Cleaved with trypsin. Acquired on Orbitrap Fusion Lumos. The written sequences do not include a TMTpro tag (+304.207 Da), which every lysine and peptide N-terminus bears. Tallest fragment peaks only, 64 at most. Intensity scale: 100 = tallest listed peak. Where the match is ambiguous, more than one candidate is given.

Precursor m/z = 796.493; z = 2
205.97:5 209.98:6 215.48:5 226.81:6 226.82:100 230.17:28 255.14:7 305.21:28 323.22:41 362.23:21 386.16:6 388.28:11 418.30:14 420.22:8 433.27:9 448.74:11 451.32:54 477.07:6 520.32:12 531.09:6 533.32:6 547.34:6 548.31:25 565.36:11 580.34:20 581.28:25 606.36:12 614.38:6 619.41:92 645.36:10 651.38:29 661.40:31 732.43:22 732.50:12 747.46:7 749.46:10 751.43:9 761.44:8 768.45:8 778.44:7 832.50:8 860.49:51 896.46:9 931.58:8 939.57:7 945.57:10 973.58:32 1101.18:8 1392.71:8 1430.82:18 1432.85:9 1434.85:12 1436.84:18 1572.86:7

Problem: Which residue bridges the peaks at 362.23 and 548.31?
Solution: Delta = 186.08; match: tryptophan (W) (residue mass 186.08).

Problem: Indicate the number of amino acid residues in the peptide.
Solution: The peptide has 9 residues.

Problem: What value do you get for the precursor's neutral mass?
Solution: The expression (m/z − 1.00728) × 2 evaluates to 1590.971 Da.

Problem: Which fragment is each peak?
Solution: intact tag = 305.21 | b1 = 362.23 | y1 = 451.32 | a2 = 520.32 | b2 = 548.31 | y3 = 619.41 | b3 = 661.40 | b4 = 732.43 | y4 = 732.50 | b5 = 860.49 | y6 = 931.58 | b6 = 973.58

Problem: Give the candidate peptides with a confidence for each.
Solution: GWLAQLPAK
Posterior probability: 99%
Could also be: nothing close